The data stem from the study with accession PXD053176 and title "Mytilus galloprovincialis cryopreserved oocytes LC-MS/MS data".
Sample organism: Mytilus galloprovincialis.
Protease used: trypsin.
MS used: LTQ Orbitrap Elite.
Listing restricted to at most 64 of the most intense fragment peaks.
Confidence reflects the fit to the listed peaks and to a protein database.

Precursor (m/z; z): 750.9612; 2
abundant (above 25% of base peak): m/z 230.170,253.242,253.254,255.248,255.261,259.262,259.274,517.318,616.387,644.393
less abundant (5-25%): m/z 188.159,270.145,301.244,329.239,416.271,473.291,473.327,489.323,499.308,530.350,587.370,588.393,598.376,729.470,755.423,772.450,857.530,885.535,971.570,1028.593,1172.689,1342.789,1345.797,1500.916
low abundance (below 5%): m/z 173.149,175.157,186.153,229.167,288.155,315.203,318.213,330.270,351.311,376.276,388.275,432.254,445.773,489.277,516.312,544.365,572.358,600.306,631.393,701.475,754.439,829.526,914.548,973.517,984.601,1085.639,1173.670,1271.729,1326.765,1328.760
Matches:
1. (tmt)-VSTVIQGGGPK(tmt)	firm, 99%
Modifications: a TMT 6/10/11-plex tag on the N-terminus and a TMT 6/10/11-plex tag on K11; Calculated monoisotopic mass: 1499.9077 Da; Error: +0.1 ppm; Matched intensity: 51%; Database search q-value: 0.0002; Protein match: methylcrotonoyl-CoA carboxylase (MGAL_10B089608, A0A8B6HAN5); Measured neutral mass: 1499.908 Da; Order not fixed by the main ion series: none
Matched peaks: cleaved tag at 230.170; b4 at 616.387; b3 at 517.318; y5 at 644.393; b1 at 329.239; y6 at 772.450; a1 at 301.244; b5 at 729.470; y2 at 473.327; b2 at 416.271; a4 at 588.393; y7 at 885.535; a3 at 489.323; y4 at 587.370; parent at 1500.916; y6-NH3 at 755.423; y3 at 530.350; b6 at 857.530; int. STV-H2O at 270.145; b3-H2O at 499.308; b4-H2O at 598.376; y10 at 1172.689; b9 at 1028.593; b8 at 971.570; a5 at 701.475; y8 at 984.601; y1 at 376.276; b7 at 914.548; int. STV at 288.155; a2 at 388.275